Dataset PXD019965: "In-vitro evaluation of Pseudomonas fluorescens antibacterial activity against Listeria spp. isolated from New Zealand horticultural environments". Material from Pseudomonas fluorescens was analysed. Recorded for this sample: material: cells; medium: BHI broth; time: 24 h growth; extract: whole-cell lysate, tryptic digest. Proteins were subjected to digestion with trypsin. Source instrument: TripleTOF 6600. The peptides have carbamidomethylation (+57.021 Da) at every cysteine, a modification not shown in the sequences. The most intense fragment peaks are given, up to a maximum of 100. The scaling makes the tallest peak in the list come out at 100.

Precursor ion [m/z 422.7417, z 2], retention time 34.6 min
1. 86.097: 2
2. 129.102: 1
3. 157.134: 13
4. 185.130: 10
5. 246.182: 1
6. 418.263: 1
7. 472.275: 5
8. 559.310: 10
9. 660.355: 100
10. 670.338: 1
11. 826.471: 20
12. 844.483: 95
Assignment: ALTSPEVK - 0.99
Modifications: none; Molecular formula: C37H65N9O13; Precursor error: -1.6 ppm; Backbone bonds with an ion: 4 of 7; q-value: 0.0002; Stretches of unproven order: A1-L2, P5-E6, V7-K8
Fragment ions:
ion	m/z
y2	246.182
y4	472.275
y5	559.310
y6	660.355
b2	185.130
y1-H2O	129.102
a2	157.134
precursor	844.483
L/I immonium	86.097